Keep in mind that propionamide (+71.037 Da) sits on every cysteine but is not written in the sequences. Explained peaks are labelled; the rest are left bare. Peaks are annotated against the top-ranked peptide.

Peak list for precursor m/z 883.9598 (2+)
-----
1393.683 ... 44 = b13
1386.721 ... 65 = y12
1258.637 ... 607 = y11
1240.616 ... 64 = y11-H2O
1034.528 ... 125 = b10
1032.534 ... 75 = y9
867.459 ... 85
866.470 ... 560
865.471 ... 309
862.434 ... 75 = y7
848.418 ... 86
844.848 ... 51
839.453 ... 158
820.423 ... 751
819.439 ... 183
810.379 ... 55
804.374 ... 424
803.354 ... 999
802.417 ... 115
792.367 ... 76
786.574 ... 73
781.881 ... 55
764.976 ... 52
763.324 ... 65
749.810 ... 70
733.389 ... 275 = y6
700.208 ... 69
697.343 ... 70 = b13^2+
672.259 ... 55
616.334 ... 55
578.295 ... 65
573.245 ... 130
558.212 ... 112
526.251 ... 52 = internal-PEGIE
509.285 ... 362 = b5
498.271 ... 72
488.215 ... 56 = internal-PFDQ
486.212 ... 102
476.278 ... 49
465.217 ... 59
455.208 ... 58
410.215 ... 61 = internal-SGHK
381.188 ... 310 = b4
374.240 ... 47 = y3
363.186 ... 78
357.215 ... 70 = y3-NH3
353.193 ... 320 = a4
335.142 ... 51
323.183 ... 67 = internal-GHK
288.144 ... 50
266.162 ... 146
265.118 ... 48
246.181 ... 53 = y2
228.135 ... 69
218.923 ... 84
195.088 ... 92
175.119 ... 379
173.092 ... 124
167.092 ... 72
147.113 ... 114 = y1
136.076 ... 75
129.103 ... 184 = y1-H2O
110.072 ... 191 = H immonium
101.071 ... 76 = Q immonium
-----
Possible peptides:
1. VSGHKPEGIEPFDQVK, probability 99%
Modifications: none | Molecular formula: C79H123N21O25 | Error: +2.9 ppm | Bond coverage: 8 of 15 | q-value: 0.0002 | Precursor neutral mass: 1765.905 Da

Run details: Proteins were proteolysed with trypsin. Instrument | Q Exactive.